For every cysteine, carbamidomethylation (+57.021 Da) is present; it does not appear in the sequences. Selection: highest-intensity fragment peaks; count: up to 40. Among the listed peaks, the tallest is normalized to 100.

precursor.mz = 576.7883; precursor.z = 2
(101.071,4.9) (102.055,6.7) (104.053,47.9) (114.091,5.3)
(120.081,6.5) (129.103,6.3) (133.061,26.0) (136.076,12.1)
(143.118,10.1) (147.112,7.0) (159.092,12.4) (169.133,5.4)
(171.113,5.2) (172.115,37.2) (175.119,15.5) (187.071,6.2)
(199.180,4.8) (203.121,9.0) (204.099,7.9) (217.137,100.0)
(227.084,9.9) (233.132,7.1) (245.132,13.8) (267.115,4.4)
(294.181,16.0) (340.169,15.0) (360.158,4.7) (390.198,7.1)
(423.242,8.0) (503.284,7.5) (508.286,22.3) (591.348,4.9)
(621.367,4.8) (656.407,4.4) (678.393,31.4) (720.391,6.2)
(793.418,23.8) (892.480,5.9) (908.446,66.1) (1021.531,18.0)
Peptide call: MLDDGIGYLR [0.99]
Theoretical neutral mass: 1151.5645 Da
Share of listed intensity explained: 61%
Bond coverage: 7 of 9
Peak assignments:
* 104.053 = M immonium
* 136.076 = Y immonium
* 143.118 = internal-GI-CO
* 171.113 = internal-GI
* 175.119 = y1+
* 217.137 = a2+
* 245.132 = b2+
* 360.158 = b3+
* 508.286 = y4+
* 621.367 = y5+
* 678.393 = y6+
* 793.418 = y7+
* 908.446 = y8+
* 1021.531 = y9+

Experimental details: Digest: trypsin. The spectra come from Q Exactive HF, and fragmentation was by HCD.